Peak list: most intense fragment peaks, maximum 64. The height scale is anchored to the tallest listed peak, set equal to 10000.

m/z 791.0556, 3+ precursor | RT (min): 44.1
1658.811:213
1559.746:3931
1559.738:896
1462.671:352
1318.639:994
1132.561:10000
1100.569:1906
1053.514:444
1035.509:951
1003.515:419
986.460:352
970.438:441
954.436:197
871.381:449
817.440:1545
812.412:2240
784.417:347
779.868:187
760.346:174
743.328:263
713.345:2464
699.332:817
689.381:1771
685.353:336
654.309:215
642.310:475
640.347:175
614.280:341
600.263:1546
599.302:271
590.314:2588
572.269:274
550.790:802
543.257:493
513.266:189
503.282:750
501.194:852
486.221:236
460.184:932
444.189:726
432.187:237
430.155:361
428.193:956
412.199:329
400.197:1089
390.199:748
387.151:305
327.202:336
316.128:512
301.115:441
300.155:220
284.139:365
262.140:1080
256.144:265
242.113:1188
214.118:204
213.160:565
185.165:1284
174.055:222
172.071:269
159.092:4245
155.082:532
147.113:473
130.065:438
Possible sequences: {"IVNGEEAVPGSW[Dioxidation]PWQVSLQDK": "probable"}
Calculated mass: 2370.1492 Da
Precursor mass error: -1.8 ppm
Bond coverage: 16 of 20
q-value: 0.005
Observed mass: 2370.145 Da
Stretches of unproven order: I1-V2, G4-E5, P9-S11
Peak labels:
y1: 147.113
y2: 262.140
y3: 390.199
y4: 503.282
y5: 590.314
y6: 689.381
y7: 817.440
y8: 1003.515
y9: 1100.569
y9 2+: 550.790
y10: 1318.639
y13: 1559.746
y14: 1658.811
b2: 213.160
b3: 327.202
b5: 513.266
b6: 642.310
b7: 713.345
b8: 812.412
b11: 1053.514
b11-H2O: 1035.509
a2: 185.165
a7: 685.353
a8: 784.417
int PG: 155.082
int NG: 172.071
int VN: 214.118
int PGS: 242.113
int PW-CO: 256.144
int PW: 284.139
int EAV: 300.155
int NGE: 301.115
int W[Dioxidation]P: 316.128
int GEEA: 387.151
int PWQ: 412.199
int NGEE: 430.155
int PGSW[Dioxidation]: 460.184
imm W: 159.092

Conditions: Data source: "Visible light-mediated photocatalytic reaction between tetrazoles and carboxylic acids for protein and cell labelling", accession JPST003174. Proteolysis: trypsin. The spectra were recorded with HCD fragmentation.